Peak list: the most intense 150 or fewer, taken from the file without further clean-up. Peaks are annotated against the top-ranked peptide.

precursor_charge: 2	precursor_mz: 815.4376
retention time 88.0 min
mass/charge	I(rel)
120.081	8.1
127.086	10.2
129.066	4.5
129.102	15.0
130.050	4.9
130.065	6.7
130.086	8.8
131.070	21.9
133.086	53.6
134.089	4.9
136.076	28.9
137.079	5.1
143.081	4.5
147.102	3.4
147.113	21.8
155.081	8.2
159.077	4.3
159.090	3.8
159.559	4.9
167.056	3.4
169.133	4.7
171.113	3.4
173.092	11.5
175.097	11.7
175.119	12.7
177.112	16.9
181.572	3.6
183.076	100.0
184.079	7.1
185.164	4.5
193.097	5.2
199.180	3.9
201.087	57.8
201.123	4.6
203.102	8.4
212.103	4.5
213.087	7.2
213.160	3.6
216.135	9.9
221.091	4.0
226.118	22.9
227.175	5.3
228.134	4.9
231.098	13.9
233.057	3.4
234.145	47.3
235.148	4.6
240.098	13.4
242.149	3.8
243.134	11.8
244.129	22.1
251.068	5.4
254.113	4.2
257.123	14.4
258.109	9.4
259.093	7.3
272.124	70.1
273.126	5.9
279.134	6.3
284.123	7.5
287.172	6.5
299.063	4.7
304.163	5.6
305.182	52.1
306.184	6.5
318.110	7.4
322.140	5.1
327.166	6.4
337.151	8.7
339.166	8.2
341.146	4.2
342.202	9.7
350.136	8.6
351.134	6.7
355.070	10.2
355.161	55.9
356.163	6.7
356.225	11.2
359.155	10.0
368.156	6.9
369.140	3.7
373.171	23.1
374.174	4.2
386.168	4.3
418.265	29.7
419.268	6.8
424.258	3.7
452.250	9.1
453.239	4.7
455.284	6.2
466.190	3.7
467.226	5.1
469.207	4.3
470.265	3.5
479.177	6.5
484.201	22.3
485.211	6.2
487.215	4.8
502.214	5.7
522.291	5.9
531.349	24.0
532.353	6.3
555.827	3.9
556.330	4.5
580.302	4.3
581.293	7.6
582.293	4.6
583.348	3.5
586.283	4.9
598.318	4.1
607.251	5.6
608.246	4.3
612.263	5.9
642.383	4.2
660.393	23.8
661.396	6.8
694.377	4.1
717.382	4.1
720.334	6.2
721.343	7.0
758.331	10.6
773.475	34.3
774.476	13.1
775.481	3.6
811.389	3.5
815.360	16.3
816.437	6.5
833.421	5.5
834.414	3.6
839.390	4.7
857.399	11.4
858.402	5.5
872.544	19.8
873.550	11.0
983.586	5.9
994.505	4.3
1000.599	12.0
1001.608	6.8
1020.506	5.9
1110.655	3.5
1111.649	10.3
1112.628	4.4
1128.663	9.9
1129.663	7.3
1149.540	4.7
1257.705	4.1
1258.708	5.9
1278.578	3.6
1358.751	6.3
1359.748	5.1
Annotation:
b2-H2O	183.076
b3	272.124
b2	201.087
b4-H2O	355.161
y3	305.182
y2	234.145
y7	773.475
y4	418.265
y5	531.349
y6	660.393
b4	373.171
b5-H2O	484.201
a3	244.129
y1	147.113
y8	872.544
y1-H2O	129.102
int QQ	257.123
int TE	231.098
int EQ-H2O	240.098
y7 M+1	774.476
y9	1000.599
int LE	243.134
a2	173.092
b8	857.399
y8 M+1	873.550
b7	758.331
int TEQ	359.155
y10	1128.663
y2-H2O	216.135
int VLE	342.202
int EQ	258.109
y1-NH3	130.086
int TE-CO	203.102
y10 M+1	1129.663
int TE-H2O	213.087
b2-H2O M+1	184.079
int EQQ-H2O	368.156
y6 M+1	661.396
y4 M+1	419.268
y9 M+1	1001.608
b4-H2O M+1	356.163
y3 M+1	306.184
y3-H2O	287.172
y5 M+1	532.353
y12	1358.751
int VLEL	455.284
b3 M+1	273.126
y11 M+1	1258.708
b6-H2O	612.263
b5	502.214
b8 M+1	858.402
int LL	227.175
y12 M+1	1359.748
b1	130.050
int QV	228.134
int TEQQ	487.215
b8-H2O	839.390
y2 M+1	235.148
int VL-CO	185.164
y10-H2O^2 M+1	556.330
int AA	143.081
int AS	159.077
int EQQ	386.168
b4 M+1	374.174
int TEQ-H2O	341.146
b3-H2O	254.113
y6-H2O	642.383
y11	1257.705
y10-H2O^2	555.827
int LL-CO	199.180
int VL	213.160
y7 M+2	775.481
y10-H2O	1110.655
Best match: [Acetyl]-SAATEQQVLELLASK
Reliability: high
Modified residues: acetylation on the N-terminus | Mass error: -0.9 ppm | Matched intensity: 64% | Backbone bonds with an ion: 14 of 14 | Protein: NAD+ dependent glutamate dehydrogenase (PTSG_03508, F2U5T7) | Location: 2-16

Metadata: The protease used was trypsin.